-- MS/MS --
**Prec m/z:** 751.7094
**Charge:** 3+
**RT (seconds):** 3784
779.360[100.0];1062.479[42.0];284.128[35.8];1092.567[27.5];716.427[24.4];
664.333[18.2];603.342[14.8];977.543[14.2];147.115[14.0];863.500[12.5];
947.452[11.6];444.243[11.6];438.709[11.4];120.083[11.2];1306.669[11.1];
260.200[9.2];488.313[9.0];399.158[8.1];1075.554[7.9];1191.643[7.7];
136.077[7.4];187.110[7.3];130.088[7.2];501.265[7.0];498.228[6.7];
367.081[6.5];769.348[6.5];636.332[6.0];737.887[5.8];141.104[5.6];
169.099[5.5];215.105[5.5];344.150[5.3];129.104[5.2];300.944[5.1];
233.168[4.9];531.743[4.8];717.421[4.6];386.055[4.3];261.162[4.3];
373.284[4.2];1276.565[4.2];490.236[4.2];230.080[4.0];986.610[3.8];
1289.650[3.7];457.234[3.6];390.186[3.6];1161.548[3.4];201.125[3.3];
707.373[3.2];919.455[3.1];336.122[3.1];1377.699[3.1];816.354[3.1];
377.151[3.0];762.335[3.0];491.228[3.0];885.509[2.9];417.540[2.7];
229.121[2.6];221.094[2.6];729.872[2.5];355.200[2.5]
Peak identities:
* 147.115 = y1 +K
* 260.200 = y2 +I
* 373.284 = y3 +I
* 488.313 = y4 +D
* 603.342 = y5 +D
* 716.427 = y6 +L
* 863.500 = y7 +F
* 977.543 = y8 +N
* 1092.567 = y9 +D
* 1191.643 = y10 +V
* 1306.669 = y11 +D
* 1377.699 = y12 +A
* 737.887 = y13(2+) +P
* 444.243 = b4
* 501.265 = b5 +G
* 664.333 = b6 +Y
* 779.360 = b7 +D
* 390.186 = b7(2+)
* 438.709 = b8(2+) +P
* 947.452 = b9 +A
* 1062.479 = b10 +D
* 531.743 = b10(2+)
* 1161.548 = b11 +V
* 1276.565 = b12 +D
* 769.348 = b14(2+) +NF
* 129.104 = y1-H2O
* 130.088 = y1-NH3
* 1075.554 = y9-NH3
* 1289.650 = y11-NH3
* 762.335 = b7-NH3
* 636.332 = a6
* 919.455 = a9
* 141.104 = internal-PA-CO
* 169.099 = internal-PA
* 187.110 = internal-DV-CO
* 201.125 = internal-LD-CO
* 215.105 = internal-DV
* 221.094 = internal-GY
* 229.121 = internal-LD
* 230.080 = internal-DN
* 233.168 = internal-FL-CO
* 261.162 = internal-FL
* 284.128 = internal-DPA
* 336.122 = internal-GYD
* 344.150 = internal-LDD
* 377.151 = internal-DNF
* 399.158 = internal-DPAD
* 457.234 = internal-LDDI
* 490.236 = internal-DNFL
* 498.228 = internal-PADVD
* 120.083 = Imm-F
* 136.077 = Imm-Y
Peptide matches:
1. RMGVGYDPADVDNFLDDIIK 0.99
PTMs: none; Formula: C99H153N25O33S; Calculated monoisotopic mass: 2252.0783 Da; Explained intensity: 93%; Neutral mass: 2252.106 Da; Order not fixed by the main ion series: R1-V4

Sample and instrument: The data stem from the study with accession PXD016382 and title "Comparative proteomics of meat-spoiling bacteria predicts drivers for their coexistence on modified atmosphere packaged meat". Experimental condition: material: bacterial cells; medium: meat simulation medium; time: exponential growth phase. The protease here was trypsin. Spectra were acquired by HCD fragmentation; the instrument was Q Exactive HF-X.